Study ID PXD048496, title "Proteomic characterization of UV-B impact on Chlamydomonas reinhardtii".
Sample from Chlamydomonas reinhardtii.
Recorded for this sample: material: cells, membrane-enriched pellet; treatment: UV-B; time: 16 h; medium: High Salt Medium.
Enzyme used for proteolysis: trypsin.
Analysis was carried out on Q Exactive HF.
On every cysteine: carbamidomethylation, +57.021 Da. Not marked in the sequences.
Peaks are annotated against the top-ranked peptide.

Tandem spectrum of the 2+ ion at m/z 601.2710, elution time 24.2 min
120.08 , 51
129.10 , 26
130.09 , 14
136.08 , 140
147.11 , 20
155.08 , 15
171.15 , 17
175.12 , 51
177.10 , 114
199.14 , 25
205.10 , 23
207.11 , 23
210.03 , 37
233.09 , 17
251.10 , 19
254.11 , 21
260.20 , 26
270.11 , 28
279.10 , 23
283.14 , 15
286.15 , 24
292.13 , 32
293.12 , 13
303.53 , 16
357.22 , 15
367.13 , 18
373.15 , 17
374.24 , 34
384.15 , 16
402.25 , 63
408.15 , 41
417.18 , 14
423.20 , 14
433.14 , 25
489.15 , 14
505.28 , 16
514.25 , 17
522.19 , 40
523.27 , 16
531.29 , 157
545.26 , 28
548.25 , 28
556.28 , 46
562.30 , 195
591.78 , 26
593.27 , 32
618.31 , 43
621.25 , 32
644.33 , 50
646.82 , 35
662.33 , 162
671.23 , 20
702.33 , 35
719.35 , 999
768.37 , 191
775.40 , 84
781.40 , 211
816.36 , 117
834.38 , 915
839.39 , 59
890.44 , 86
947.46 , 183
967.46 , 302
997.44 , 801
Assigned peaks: 175.12 [y1 +R], 402.25 [y3 +VQ], 531.29 [y4 +E], 662.33 [y5 +M], 719.35 [y6 +G], 834.38 [y7 +D], 997.44 [y8 +Y], 205.10 [b2 +GF], 286.15 [y2-NH3], 702.33 [y6-NH3], 816.36 [y7-H2O], 522.19 [b5-H2O], 177.10 [a2], 251.10 [internal YD-CO], 279.10 [internal YD], 417.18 [internal GMEV], 433.14 [internal DGME], 120.08 [F immonium], 136.08 [Y immonium]
Rank 1: GFYDGMEVQR
Estimated confidence: 99%
PTMs: none; Error: +3.4 ppm; Matched intensity: 63%; Backbone bonds with an ion: 7 of 9; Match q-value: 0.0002; From protein: peptidylprolyl isomerase (CHLRE_03g189800v5, A8IRU6); Protein's organism: Chlamydomonas reinhardtii; Measured neutral mass: 1200.527 Da; Residues whose order the peaks leave open: G1-F2, V8-Q9